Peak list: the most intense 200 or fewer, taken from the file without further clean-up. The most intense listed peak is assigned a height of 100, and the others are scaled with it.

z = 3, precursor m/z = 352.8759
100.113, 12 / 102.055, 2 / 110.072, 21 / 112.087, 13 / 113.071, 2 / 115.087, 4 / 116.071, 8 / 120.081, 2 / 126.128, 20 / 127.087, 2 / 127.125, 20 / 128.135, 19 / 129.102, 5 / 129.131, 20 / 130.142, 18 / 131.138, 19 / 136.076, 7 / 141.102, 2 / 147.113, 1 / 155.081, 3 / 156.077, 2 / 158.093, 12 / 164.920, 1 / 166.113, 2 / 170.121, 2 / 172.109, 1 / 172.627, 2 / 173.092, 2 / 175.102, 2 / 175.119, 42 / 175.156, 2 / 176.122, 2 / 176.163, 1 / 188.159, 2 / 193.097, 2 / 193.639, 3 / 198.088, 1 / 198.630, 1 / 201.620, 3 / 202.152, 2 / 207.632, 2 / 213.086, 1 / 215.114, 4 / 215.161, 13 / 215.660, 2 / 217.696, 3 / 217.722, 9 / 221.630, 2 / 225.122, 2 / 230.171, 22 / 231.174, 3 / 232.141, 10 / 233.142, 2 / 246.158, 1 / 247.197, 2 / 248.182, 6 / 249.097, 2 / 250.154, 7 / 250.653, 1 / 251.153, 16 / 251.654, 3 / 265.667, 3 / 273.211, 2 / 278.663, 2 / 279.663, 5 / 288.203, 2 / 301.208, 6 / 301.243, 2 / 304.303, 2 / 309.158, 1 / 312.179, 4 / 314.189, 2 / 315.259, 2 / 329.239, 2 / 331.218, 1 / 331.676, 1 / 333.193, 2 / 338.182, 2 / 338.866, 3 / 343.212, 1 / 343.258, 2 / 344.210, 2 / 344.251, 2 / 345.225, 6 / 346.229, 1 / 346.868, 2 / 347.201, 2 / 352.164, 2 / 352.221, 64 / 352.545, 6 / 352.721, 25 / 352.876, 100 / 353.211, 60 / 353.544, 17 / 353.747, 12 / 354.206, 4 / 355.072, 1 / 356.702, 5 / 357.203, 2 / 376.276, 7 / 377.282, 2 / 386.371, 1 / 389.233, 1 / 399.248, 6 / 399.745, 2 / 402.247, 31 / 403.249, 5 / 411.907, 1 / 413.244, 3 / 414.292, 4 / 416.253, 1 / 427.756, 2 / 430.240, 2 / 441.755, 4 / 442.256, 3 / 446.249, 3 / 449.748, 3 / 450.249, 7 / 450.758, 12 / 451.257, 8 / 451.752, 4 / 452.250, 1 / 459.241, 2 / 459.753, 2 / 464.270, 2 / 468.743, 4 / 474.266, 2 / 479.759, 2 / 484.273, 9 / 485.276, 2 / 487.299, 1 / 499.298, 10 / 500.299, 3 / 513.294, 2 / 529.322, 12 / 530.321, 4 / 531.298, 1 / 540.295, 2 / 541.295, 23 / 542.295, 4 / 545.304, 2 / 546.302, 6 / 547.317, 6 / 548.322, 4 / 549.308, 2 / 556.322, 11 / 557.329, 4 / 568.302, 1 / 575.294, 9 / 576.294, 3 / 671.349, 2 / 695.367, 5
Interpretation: [TMT6plex]-RDGPGLGR 99%
Chemical formula: C41[13C]4H78N15[15N]O13; Calculated monoisotopic mass: 1055.6039 Da; Precursor mass error: +1.9 ppm; Bonds covered: 7 of 7; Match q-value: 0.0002; Protein match: protein acetyllysine N-acetyltransferase (Sirt1, A0A8I6AMW7); Species: Rattus norvegicus; Observed mass: 1055.606 Da; Order not fixed by the main ion series: none
Annotated peaks: 352.876 prec+++, 353.211 prec+++ M+1, 175.119 y1, 402.247 y4, 541.295 b3-NH3, 230.171 tag ion, 127.125 reporter ion, 126.128 reporter ion, 129.131 reporter ion, 131.138 reporter ion, 128.135 reporter ion, 130.142 reporter ion, 353.544 prec+++ M+2, 251.153 b2++, 112.087 Imm-R-NH3, 158.093 y1-NH3, 556.322 y6, 499.298 y5, 232.141 y2, 484.273 b2-NH3, 250.154 y5++, 345.225 y3, 356.702 b5++, 403.249 y4 M+1, 279.663 b3++, 695.367 b5-NH3, 542.295 b3-NH3 M+1, 441.755 b7++, 215.114 y2-NH3, 557.329 y6 M+1, 193.639 b1++, 251.654 b2++ M+1, 413.244 b6++, 155.081 internal GP, 231.174 tag ion M+1, 442.256 b7++ M+1, 500.299 y5 M+1, 176.122 y1 M+1, 357.203 b5++ M+1, 346.868 prec-H2O+++, 485.276 b2-NH3 M+1, 127.087 internal GP-CO, 278.663 y6++, 233.142 y2 M+1, 671.349 y7, 347.201 prec-H2O+++ M+1, 346.229 y3 M+1, 250.653 y5++ M+1

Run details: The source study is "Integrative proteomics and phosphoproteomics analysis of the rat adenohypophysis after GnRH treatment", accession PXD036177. Source species: Rattus norvegicus. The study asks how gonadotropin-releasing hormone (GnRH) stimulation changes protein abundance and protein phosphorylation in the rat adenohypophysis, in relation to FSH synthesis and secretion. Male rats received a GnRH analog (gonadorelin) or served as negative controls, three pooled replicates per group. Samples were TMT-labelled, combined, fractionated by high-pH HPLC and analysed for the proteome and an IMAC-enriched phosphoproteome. Sample details: material: adenohypophysis; multiplexed conditions: negative control and GnRH (gonadorelin) treated. Cleaved with trypsin. Spectra from Q Exactive HF, fragmentation method HCD.